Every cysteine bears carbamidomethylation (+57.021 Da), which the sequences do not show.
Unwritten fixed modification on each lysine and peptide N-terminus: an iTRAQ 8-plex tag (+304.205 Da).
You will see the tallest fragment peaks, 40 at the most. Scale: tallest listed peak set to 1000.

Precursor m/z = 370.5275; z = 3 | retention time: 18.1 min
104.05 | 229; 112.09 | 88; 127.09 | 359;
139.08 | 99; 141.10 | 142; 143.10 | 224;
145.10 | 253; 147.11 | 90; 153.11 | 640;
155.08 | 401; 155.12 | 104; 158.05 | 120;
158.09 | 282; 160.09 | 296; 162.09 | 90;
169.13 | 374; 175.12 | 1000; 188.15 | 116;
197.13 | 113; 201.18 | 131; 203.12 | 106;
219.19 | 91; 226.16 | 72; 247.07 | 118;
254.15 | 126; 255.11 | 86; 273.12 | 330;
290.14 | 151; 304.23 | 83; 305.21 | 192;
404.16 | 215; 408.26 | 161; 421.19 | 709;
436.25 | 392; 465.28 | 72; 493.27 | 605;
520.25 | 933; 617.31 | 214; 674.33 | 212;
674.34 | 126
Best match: MGPVMDR
How sure: very strong
Precursor error: -6.2 ppm
Matched intensity: 70%
Bonds covered: 6 of 6
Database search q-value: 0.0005
Protein: Heterogeneous nuclear ribonucleoprotein M (Hnrnpm, Q9D0E1)
Protein positions: 543-549
Protein's organism: Mus musculus
Fragment assignments: imm. M at 104.05, imm. R-NH3 at 112.09, internal GP-CO at 127.09, internal GP at 155.08, y1-NH3 at 158.09, internal PV-CO at 169.13, y1 at 175.12, internal PV at 197.13, internal MD at 247.07, internal GPV at 254.15, y2-NH3 at 273.12, y2 at 290.14, y3-NH3 at 404.16, a1 at 408.26, y3 at 421.19, b1 at 436.25, a2 at 465.28, b2 at 493.27, y4 at 520.25, y5 at 617.31, y6 at 674.33

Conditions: Sample: Mus musculus. Sample details: material: cultured fibroblast cells; time: 24 h treatment; medium: DMEM with 10% fetal bovine serum; mixed in run: normal NIH-3T3 and Ras-transformed NIH-3T3 cells treated with vehicle (DMSO), geldanamycin, PU-H71 or pochoxime A. The digest was prepared with trypsin. Instrument = TripleTOF 5600.